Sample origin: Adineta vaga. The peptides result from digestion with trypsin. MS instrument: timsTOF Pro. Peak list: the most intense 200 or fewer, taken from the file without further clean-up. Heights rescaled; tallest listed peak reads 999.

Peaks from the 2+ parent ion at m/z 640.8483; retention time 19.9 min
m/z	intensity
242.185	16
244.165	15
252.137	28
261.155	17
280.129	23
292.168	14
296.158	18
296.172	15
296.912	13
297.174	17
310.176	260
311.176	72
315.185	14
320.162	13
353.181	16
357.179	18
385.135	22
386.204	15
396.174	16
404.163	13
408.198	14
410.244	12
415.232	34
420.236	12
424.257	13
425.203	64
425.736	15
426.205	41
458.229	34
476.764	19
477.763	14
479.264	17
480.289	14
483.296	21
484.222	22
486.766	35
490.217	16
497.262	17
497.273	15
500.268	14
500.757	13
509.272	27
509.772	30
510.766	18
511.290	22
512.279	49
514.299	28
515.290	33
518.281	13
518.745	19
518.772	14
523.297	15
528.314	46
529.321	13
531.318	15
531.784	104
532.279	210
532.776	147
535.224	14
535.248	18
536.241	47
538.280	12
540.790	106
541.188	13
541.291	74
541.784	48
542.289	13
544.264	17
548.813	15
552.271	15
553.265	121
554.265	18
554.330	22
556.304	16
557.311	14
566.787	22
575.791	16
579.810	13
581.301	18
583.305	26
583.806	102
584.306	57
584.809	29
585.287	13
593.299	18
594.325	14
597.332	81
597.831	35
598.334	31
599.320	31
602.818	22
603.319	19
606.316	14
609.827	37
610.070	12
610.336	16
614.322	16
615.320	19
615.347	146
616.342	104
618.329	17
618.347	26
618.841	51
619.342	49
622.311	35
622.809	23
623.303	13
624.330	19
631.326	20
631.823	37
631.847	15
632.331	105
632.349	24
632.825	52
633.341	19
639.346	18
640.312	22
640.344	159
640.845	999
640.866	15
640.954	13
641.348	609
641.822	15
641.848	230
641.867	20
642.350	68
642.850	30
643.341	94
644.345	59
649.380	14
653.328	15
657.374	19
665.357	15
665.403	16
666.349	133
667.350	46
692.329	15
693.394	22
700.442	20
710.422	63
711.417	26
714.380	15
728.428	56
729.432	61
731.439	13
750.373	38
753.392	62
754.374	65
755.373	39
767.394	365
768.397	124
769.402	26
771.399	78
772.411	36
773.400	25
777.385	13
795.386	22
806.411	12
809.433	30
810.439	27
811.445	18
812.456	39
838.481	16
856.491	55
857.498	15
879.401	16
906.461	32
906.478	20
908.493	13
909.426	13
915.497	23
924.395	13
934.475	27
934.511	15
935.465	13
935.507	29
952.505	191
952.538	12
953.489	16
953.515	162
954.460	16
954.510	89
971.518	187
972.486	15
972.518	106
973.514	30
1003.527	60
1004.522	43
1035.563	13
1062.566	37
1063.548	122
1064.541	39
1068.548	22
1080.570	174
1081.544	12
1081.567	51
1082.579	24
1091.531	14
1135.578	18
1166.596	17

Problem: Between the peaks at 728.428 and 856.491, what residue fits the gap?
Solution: Observed difference: 128.063. Matching residue: glutamine (Q). Residue mass: 128.059.

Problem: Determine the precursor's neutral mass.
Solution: (m/z − 1.00728) × 2 = 1279.682 Da.

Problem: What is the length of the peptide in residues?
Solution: Residue count: 10.

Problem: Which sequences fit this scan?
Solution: SIQK[Carbamidomethyl]TLQDYK, 0.90

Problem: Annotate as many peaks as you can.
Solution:
y(2)-H2O: 292.168
y(2): 310.176
y(2) M+1: 311.176
int(LQD): 357.179
int(QK[Carbamidomethyl]T): 415.232
b(7)-NH3^2+: 420.236
y(3): 425.203
int(TLQD): 458.229
y(7)^2+: 476.764
b(4)-NH3: 497.273
b(4): 514.299
int(IQK[Carbamidomethyl]T): 528.314
int(IQK[Carbamidomethyl]T) M+1: 529.321
y(8)-H2O^2+: 531.784
y(8)-NH3^2+: 532.279
y(8)-NH3^2+ M+1: 532.776
y(4)-H2O: 535.248
y(4)-NH3: 536.241
y(8)^2+: 540.790
y(8)^2+ M+1: 541.291
y(4): 553.265
y(4) M+1: 554.265
y(9)^2+: 597.332
y(9)^2+ M+1: 597.831
y(9)^2+ M+2: 598.334
b(5): 615.347
parent-H2O^2+: 631.847
parent-NH3^2+: 632.331
parent^2+: 640.845
parent^2+ M+1: 641.348
parent^2+ M+2: 641.848
parent^2+ M+3: 642.350
y(5): 666.349
y(5) M+1: 667.350
a(6): 700.442
b(6)-H2O: 710.422
b(6): 728.428
y(6)-NH3: 750.373
y(6): 767.394
y(6) M+1: 768.397
y(6) M+2: 769.402
b(7)-H2O: 838.481
b(7): 856.491
b(7) M+1: 857.498
y(7)-H2O: 934.511
y(7): 952.505
y(7) M+1: 953.515
y(7) M+2: 954.510
b(8): 971.518
b(8) M+1: 972.518
b(8) M+2: 973.514
y(8)-H2O: 1062.566
y(8)-NH3: 1063.548
y(8): 1080.570
y(8) M+1: 1081.567
y(8) M+2: 1082.579

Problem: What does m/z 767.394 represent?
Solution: Assignment for m/z 767.394: y(6), i.e. the last 6 residues (TLQDYK), charge 1+.

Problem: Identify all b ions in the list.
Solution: b4, b5, b6, b7 and b8.

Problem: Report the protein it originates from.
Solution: ATP synthase subunit beta (EDS130_LOCUS9591, A0A813ZAF3, Adineta ricciae), residues 440 to 449 (other genes whose proteins hold it: 7).